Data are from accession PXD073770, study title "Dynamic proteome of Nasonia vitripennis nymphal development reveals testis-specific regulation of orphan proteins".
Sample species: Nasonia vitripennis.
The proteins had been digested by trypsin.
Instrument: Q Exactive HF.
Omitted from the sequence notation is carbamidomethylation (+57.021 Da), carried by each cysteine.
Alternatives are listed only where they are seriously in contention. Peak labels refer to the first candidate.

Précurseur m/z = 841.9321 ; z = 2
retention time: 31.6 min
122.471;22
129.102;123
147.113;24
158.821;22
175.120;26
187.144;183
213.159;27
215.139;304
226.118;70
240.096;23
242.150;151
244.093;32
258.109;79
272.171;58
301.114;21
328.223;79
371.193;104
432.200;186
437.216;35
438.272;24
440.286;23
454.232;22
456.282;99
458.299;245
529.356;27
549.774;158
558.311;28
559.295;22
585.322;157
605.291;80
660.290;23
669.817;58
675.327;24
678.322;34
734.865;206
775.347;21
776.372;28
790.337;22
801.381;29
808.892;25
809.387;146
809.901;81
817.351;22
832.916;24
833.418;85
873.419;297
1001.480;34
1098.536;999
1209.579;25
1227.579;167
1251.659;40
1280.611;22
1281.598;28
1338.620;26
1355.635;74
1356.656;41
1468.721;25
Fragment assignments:
| m/z | ion |
|---|---|
| 175.120 | y1 +R |
| 272.171 | y2 +P |
| 432.200 | y3 +C |
| 675.327 | y5 +KD |
| 776.372 | y6 +T |
| 873.419 | y7 +P |
| 437.216 | y7^2+ |
| 1001.480 | y8 +Q |
| 1098.536 | y9 +P |
| 549.774 | y9^2+ |
| 1227.579 | y10 +E |
| 1355.635 | y11 +Q |
| 678.322 | y11^2+ |
| 1468.721 | y12 +L |
| 734.865 | y12^2+ |
| 215.139 | b2 +TL |
| 328.223 | b3 +L |
| 456.282 | b4 +Q |
| 585.322 | b5 +E |
| 1251.659 | b11 |
| 1209.579 | y10-H2O |
| 605.291 | y10-H2O^2+ |
| 1338.620 | y11-NH3 |
| 438.272 | b4-H2O |
| 187.144 | a2 |
| 832.916 | p-H2O^2+ |
| 833.418 | p-NH3^2+ |
| 226.118 | int. PQ |
| 240.096 | int. QE-H2O |
| 242.150 | int. LQ |
| 258.109 | int. QE |
| 371.193 | int. LQE |
Hits:
- TLLQEPQPTKDCPR [99%]
PTMs: only the fixed ones
Chemical formula: C71H119N21O24S
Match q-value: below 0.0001
Taxon: Nasonia vitripennis
Measured neutral mass: 1681.850 Da
Order taken from the database: T1-L2, K10-D11